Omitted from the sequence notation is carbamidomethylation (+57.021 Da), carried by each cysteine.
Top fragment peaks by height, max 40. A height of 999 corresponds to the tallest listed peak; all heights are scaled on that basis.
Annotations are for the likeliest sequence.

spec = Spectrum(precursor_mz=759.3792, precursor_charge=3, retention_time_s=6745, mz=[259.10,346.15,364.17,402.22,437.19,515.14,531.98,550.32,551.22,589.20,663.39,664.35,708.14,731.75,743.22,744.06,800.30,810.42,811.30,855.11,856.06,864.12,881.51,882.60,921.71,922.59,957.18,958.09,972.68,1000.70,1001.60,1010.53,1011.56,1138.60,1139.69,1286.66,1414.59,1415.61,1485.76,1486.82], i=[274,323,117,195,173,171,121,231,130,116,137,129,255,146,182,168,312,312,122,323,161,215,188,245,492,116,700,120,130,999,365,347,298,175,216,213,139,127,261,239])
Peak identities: y3 +FDR 437.19, y4 +L 550.32, y5 +L 663.39, y6 +F 810.42, y7 +A 881.51, y8 +E 1010.53, y11 +EFK 1414.59, y11++ 708.14, y12 +A 1485.76, y12++ 743.22, y13++ +I 800.30, y15++ +DQ 921.71, y16++ +A 957.18, y17++ +S 1000.70, b3 +(+42.01)-SFS 364.17, b2-H2O 259.10, b3-H2O 346.15, b15-H2O++ or y14-H2O++ 855.11, y14++ or b15++ 864.12, y9 or b10 1138.60, y6 isotope 811.30, y11 isotope 1415.61, y12 isotope 1486.82
Peptide: (+42.01)-SFSADQIAEFKEAFLLFDR
ID confidence: 99%
Modifications: acetylation on the N-terminus
Elemental formula: C106H154N24O32
Calculated mass: 2275.1161 Da
Mass error: -0.1 ppm
Backbone bonds with an ion: 12 of 18
Organism: Homo sapiens
Measured neutral mass: 2275.116 Da

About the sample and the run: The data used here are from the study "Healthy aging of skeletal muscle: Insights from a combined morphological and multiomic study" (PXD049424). Sample species: Homo sapiens. Sample conditions: material: skeletal muscle biopsy; clinical group: healthy (no neuromuscular disorder); extract: whole tissue protein lysate, tryptic digest. Proteolysis: trypsin. MS/MS on Orbitrap Fusion Lumos, fragmentation by HCD. MS2 resolution: low (0.5 m/z tolerance).